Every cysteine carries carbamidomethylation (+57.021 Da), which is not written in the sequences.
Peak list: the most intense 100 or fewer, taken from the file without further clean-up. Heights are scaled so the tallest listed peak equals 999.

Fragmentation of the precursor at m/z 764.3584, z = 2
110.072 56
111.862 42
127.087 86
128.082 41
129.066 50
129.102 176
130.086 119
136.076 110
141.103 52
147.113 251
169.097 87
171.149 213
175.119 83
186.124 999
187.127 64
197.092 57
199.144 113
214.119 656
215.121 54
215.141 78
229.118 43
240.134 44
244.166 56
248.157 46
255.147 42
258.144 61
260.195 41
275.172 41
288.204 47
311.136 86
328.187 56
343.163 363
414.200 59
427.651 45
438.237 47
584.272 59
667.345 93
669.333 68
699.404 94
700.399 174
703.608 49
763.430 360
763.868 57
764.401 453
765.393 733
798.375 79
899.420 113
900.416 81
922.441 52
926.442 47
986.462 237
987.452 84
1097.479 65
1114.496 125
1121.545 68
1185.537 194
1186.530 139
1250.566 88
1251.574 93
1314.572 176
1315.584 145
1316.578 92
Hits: {"NVEAQSTEEM(ox)FVK": "almost certain"}
Modified residues: oxidation on M10
Calculated mass: 1526.6923 Da
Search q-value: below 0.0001
From protein: Leukocyte surface antigen CD47 (Cd47, Q61735)
Order not fixed by the main ion series: N1-V2, E9-V12
Explained peaks: y1-H2O at 129.102, y1-NH3 at 130.086, y1 at 147.113, a2 at 186.124, a2 13C at 187.127, b2-NH3 at 197.092, b2 at 214.119, b2 13C at 215.121, int(VE) at 229.118, b3 at 343.163, b4 at 414.200, y10-H2O 2+ at 584.272, y5 at 669.333, y6 at 798.375, y7 at 899.420, y7 13C at 900.416, y8 at 986.462, y9-NH3 at 1097.479, y9 at 1114.496, y10-CH4SO at 1121.545, y10 at 1185.537, y10 13C at 1186.530, y11 at 1314.572, y11 13C at 1315.584, y11 13C2 at 1316.578

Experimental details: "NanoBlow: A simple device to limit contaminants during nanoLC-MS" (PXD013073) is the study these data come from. Sampled organism(s): Mus musculus. Sample conditions: material: brain tryptic digest; dose: 100 ng peptide injected. Protein cleavage by trypsin. Spectra were recorded on Q Exactive using HCD fragmentation.